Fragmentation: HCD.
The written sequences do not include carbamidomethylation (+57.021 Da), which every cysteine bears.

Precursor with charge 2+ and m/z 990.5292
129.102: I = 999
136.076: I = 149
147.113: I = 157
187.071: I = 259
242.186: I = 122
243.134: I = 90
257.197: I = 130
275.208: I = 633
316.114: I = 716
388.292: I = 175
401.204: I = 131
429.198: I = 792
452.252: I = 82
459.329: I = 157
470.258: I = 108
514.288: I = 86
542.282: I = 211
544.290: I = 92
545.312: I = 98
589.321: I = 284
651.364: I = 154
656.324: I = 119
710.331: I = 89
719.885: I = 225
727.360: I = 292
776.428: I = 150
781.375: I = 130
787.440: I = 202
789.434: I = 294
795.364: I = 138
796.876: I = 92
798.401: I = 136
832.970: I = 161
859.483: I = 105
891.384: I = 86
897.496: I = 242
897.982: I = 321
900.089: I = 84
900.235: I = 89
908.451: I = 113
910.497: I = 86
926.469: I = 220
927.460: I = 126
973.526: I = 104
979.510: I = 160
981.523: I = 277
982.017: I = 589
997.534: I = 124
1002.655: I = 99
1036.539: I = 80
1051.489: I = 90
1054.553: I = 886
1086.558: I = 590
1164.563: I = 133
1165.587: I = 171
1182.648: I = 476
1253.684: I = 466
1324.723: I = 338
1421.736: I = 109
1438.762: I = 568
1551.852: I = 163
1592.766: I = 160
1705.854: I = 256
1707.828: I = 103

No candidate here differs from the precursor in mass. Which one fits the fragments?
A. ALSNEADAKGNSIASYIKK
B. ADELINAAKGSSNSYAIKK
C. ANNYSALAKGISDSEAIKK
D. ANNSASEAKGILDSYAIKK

B, namely ADELINAAKGSSNSYAIKK. Matched b and y ions by option: 6 for A, 26 for B, 8 for C and 8 for D.

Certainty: secure
Assignments:
* 129.102 = y1-H2O
* 136.076 = imm Y
* 147.113 = y1
* 187.071 = b2
* 242.186 = int(IK)
* 243.134 = int(EL)
* 257.197 = y2-H2O
* 275.208 = y2
* 316.114 = b3
* 388.292 = y3
* 401.204 = a4
* 429.198 = b4
* 459.329 = y4
* 470.258 = int(ELIN)
* 514.288 = a5
* 542.282 = b5
* 656.324 = b6
* 710.331 = b7-NH3
* 719.885 = y14²⁺
* 727.360 = b7
* 776.428 = y15²⁺
* 781.375 = b8-NH3
* 796.876 = b16²⁺
* 798.401 = b8
* 832.970 = y16²⁺
* 897.496 = y17²⁺
* 910.497 = y8
* 981.523 = prec-H2O²⁺
* 982.017 = prec-NH3²⁺
* 997.534 = y9
* 1036.539 = y10-H2O
* 1054.553 = y10
* 1182.648 = y11
* 1253.684 = y12
* 1324.723 = y13
* 1421.736 = y14-NH3
* 1438.762 = y14
* 1551.852 = y15
* 1592.766 = b16
* 1705.854 = b17